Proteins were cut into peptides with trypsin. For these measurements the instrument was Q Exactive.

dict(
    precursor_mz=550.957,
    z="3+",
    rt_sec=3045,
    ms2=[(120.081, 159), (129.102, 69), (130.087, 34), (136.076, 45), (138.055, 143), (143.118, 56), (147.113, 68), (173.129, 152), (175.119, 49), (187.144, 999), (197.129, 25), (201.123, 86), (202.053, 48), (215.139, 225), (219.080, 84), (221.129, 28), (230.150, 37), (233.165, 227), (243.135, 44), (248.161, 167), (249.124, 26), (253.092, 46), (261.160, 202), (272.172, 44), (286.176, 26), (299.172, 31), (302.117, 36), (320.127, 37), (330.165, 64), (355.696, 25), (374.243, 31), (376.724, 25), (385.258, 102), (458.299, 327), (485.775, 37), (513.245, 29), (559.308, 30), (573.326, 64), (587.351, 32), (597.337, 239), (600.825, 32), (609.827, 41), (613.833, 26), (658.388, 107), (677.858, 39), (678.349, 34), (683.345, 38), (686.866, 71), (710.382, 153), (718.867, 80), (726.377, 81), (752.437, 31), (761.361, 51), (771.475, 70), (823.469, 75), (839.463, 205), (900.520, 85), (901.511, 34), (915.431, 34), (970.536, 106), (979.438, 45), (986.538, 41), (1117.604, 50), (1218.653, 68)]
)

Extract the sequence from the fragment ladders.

Precursor m/z 550.957 at 3+ works out to 1649.849 Da neutral mass.

y series, C-terminal residue first, counted from water plus a proton (19.018):
y1 147.113: +128.095 = K
y2 248.161: +101.048 = T
y4 458.299: +210.138 = maybe L/I + P; order not shown
y5 573.326: +115.027 = D
y6 710.382: +137.056 = H
y7 823.469: +113.087 = L/I
y8 970.536: +147.067 = F
y9 1117.604: +147.068 = F
y10 1218.653: +101.049 = T
From the final y ion to the whole peptide (MH+): 432.20 = residues left unassigned

b ladder, starting at 1.007 for a proton, read from the N-terminus:
b2 215.139: +214.132 = maybe L/I + T; order not shown
b3 286.176: +71.037 = A

Given the precursor mass, the b ion at 286.176 and the y ion at 1218.653 break bonds that are 147.03 apart: M(+15.99)

So far the sequence reads [214.132]AM(+15.99)TFFLHD[210.138]TK, with masses in place of the unread parts. L = Leu or Ile.

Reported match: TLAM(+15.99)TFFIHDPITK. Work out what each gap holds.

TL accounts for the 214.132 gap (calc. 214.132).
PI accounts for the 210.138 gap (calc. 210.137).
Peptide mass: 1649.849 Da (calculated).

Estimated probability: 0.99
Peak identities: 120.081: Imm-F; 129.102: y1-H2O+; 130.087: y1-NH3+; 147.113: y1+; 187.144: a2+; 197.129: b2-H2O+; 215.139: b2+; 219.080: internal AM(+15.99); 221.129: internal TF-CO; 230.150: y2-H2O+; 233.165: internal FI-CO; 248.161: y2+; 249.124: internal TF; 253.092: internal HD; 261.160: internal FI; 286.176: b3+; 302.117: internal AM(+15.99)T-H2O; 320.127: internal AM(+15.99)T; 355.696: y6++; 458.299: y4+; 485.775: y8++; 513.245: internal FIHD; 559.308: y9++; 573.326: y5+; 600.825: y10-H2O++; 609.827: y10++; 683.345: y11++; 686.866: y12-CH4SO++; 710.382: y6+; 718.867: y12++; 823.469: y7+; 970.536: y8+; 1117.604: y9+; 1218.653: y10+